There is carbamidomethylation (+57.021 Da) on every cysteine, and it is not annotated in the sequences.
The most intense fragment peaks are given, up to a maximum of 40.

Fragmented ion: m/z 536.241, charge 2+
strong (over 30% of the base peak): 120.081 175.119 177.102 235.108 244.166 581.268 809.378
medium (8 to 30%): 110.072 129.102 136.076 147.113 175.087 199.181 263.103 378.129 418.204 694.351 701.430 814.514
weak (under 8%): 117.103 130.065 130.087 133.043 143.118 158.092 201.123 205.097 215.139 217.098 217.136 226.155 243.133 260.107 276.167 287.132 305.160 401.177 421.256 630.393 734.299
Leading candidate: DFDLYNER
How sure: confident, 99%
Modifications: none
Formula: C47H66N12O17
Monoisotopic mass: 1070.4669 Da
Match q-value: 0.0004
Order taken from the database: D1-F2, N6-E7
Assignments:
mz,ion
120.08,F immonium
136.08,Y immonium
158.09,y1-17
175.12,y1
235.11,a2
263.10,b2
287.13,y2-17
378.13,b3
401.18,y3-17
418.20,y3
581.27,y4
694.35,y5
809.38,y6

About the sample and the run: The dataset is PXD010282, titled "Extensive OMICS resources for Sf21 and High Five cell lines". Species listed for the study: Spodoptera frugiperda and Trichoplusia ni. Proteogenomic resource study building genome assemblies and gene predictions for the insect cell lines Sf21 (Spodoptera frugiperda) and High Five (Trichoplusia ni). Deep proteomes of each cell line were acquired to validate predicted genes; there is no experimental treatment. Conditions of this sample: strain: Sf21; material: cells; extract: tryptic peptides, high pH reversed-phase prefractionated; method: MaxQuant Andromeda peak list, HCD FTMS. Cleavage enzyme: trypsin. Fragment m/z values are singly charged equivalents where a charge could be assigned, and as recorded otherwise.